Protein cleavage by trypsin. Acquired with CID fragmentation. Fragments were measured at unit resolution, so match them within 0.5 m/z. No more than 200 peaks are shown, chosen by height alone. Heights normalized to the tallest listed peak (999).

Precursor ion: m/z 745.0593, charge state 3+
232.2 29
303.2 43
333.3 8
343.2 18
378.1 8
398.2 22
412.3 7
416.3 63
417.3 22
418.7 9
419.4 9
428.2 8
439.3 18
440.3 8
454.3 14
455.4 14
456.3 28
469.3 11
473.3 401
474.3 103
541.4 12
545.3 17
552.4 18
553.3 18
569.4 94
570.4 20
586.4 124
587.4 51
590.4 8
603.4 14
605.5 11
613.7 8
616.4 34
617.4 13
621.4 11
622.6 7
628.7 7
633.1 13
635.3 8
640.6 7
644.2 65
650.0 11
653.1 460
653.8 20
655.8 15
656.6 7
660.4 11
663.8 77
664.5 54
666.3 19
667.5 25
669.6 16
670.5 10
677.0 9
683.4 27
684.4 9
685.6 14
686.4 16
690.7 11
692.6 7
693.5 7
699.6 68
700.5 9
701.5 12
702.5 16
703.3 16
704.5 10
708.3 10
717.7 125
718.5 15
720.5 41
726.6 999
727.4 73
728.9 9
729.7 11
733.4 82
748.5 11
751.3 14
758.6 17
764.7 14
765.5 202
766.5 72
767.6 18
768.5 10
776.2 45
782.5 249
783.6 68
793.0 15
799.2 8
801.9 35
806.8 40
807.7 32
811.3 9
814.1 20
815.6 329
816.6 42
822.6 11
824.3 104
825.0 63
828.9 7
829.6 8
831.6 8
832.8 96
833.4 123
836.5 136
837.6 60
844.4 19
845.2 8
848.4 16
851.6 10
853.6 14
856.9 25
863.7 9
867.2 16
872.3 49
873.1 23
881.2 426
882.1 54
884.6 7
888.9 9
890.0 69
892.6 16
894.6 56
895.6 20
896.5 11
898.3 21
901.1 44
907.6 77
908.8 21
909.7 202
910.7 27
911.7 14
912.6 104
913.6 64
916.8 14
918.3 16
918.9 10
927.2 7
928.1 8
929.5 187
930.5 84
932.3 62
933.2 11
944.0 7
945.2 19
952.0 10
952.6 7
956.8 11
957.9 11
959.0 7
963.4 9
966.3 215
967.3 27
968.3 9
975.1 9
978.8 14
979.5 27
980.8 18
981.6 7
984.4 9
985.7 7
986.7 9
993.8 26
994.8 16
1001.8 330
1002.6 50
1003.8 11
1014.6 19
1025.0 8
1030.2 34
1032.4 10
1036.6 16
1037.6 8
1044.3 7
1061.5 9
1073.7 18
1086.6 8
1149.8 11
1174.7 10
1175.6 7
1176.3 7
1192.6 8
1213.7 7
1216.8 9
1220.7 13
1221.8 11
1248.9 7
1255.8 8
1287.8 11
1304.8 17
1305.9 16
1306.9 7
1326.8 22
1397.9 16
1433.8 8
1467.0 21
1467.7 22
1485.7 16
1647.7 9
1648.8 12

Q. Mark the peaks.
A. y2 = 232.2 | y3 = 303.2 | y4-H2O = 398.2 | y4 = 416.3 | y4 isotope = 417.3 | y5 = 473.3 | y5 isotope = 474.3 | b5 = 569.4 | b5 isotope = 570.4 | y6 = 586.4 | y6 isotope = 587.4 | y13^2+ = 653.1 | b12^2+ = 663.8 | b6 = 683.4 | b6 isotope = 684.4 | b13^2+ = 699.6 | y14-H2O^2+ or y14-NH3^2+ = 717.7 | y14^2+ = 726.6 | b7-NH3 = 765.5 | b7-NH3 isotope = 766.5 | y15^2+ = 776.2 | b7 = 782.5 | b7 isotope = 783.6 | b15-H2O^2+ = 815.6 | y16^2+ = 833.4 | y8 = 836.5 | y8 isotope = 837.6 | b16^2+ = 881.2 | y9 = 907.6 | y9 isotope = 908.8 | b17^2+ = 909.7 | b8-NH3 = 912.6 | b8-NH3 isotope = 913.6 | b8 = 929.5 | b8 isotope = 930.5 | b18^2+ = 966.3 | b19^2+ = 1001.8 | b20^2+ = 1030.2 | b12 = 1326.8 | b14-NH3 = 1467.7

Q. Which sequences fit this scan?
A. LDNLLNVFPDNAASYLGLAGR
Certainty: very high
Runners-up: n/a